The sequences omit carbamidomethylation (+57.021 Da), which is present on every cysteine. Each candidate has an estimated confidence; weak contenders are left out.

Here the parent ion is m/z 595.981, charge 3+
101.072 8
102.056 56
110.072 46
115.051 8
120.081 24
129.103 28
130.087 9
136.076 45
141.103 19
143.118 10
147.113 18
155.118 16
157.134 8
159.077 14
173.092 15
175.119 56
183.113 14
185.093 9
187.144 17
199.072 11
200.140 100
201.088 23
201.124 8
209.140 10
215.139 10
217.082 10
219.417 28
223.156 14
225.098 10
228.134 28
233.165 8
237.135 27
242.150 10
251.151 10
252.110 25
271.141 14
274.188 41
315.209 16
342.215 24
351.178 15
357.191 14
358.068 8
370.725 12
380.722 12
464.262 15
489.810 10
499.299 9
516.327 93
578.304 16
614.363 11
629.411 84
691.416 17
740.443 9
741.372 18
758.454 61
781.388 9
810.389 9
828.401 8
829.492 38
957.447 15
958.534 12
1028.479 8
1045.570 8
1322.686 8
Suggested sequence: NIVHNYSEAEIK[GG]VR (very high, 99%)
PTMs: a diglycine remnant of ubiquitin on K12
Chemical formula: C77H124N24O25
Theoretical neutral mass: 1784.9169 Da
Matched intensity: 71%
Bonds covered: 11 of 13
Order taken from the database: N1-I2, V3-H4
Annotated peaks:
175.119	y(1)
274.188	y(2)
516.327	y(3)
629.411	y(4)
315.209	y(4)^2+
758.454	y(5)
829.492	y(6)
958.534	y(7)
1045.570	y(8)
228.134	b(2)
464.262	b(4)
578.304	b(5)
741.372	b(6)
828.401	b(7)
957.447	b(8)
1028.479	b(9)
499.299	y(3)-17
740.443	y(5)-18
370.725	y(5)-18^2+
810.389	b(7)-18
200.140	a(2)
173.092	internal-EA-28
199.072	internal-SE-18
201.088	internal-EA
209.140	internal-VH-28
217.082	internal-SE
237.135	internal-VH
252.110	internal-HN
342.215	internal-K[GG]V
351.178	internal-VHN
102.056	immonium E
110.072	immonium H
136.076	immonium Y

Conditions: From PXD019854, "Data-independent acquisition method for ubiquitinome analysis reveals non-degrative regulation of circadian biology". This one is from Homo sapiens. Sample conditions: strain: U2OS; material: cells; treatment: MG132 (proteasome inhibitor); dose: 10 µM; time: 4 h; medium: DMEM with 10% fetal bovine serum; extract: diGly (K-ε-GG) antibody enrichment; fraction: pool P1. Proteins were cut into peptides with trypsin. The mass spectrometer used was Q Exactive, with HCD as the fragmentation method.